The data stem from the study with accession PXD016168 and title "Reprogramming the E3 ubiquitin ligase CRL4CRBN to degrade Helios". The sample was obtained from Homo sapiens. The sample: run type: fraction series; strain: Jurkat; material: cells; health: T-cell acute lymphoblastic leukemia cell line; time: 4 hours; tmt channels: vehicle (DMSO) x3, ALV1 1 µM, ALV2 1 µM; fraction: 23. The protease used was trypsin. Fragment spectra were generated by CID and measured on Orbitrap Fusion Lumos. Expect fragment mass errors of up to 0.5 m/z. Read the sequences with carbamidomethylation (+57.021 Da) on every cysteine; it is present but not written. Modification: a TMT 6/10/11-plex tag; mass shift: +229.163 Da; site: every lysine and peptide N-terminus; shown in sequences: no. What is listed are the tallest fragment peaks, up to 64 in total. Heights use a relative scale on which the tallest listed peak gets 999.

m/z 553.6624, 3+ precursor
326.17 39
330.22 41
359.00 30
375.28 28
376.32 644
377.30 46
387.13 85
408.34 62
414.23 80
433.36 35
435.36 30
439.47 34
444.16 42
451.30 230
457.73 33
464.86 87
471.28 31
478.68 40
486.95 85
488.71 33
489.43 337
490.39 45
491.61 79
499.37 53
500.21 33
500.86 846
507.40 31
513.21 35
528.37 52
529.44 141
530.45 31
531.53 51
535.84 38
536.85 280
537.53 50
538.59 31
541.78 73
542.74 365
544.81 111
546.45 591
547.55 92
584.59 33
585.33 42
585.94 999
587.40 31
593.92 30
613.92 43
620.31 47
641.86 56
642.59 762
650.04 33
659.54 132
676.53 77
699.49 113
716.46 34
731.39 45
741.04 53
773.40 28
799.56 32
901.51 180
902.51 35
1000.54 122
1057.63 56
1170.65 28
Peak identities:
mz,ion
376.32,y1
377.30,y1 isotope
387.13,b5 2+
451.30,b6 2+
489.43,y2
490.39,y2 isotope
500.86,b7 2+
529.44,y3-NH3
530.45,y3-NH3 isotope
536.85,y8 2+
546.45,y3
547.55,y3 isotope
585.94,b9 2+
587.40,b3
642.59,b10 2+
659.54,y4
773.40,b5
901.51,b6
902.51,b6 isotope
1000.54,b7
1170.65,b9
Top hit: DELGEQVLGLK (very strong)
Mods: only the fixed ones
Elemental formula: C68[13C]8H129N15[15N]2O23
Matched intensity: 70%
Backbone bonds with an ion: 7 of 10
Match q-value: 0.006
Source protein: E3 ubiquitin-protein ligase BRE1B (RNF40, O75150)
Protein positions: 808-818
Organism: Homo sapiens